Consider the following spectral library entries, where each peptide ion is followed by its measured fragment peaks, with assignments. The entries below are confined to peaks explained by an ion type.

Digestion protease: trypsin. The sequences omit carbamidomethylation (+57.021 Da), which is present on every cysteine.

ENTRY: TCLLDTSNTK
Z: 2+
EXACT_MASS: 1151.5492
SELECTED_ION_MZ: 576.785
248.161(43) <y2>,345.183(43) <y3-NH3>,
362.202(57) <y3>,449.228(43) <y4>,
550.289(57) <y5>,648.283(47) <y6-NH3>,
665.300(52) <y6>,704.341(14) <b6>,
778.387(100) <y7>,891.484(58) <y8>
$$$$
Conf.: 99%

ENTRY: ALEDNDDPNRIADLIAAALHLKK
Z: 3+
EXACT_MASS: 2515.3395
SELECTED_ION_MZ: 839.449
388.285(28) <y3>,525.343(49) <y4>,
709.471(30) <y6>,720.321(42) <b13++>,
776.871(23) <b14++>,780.500(42) <y7>,
851.547(100) <y8>,872.542(42) <y16++>,
964.638(67) <y9>,1077.703(27) <y10>,
1093.573(19) <y20-NH3++>,1102.113(26) <y20++>,
1140.481(19) <b10>,1166.627(31) <y21++>
$$$$
Conf.: 99%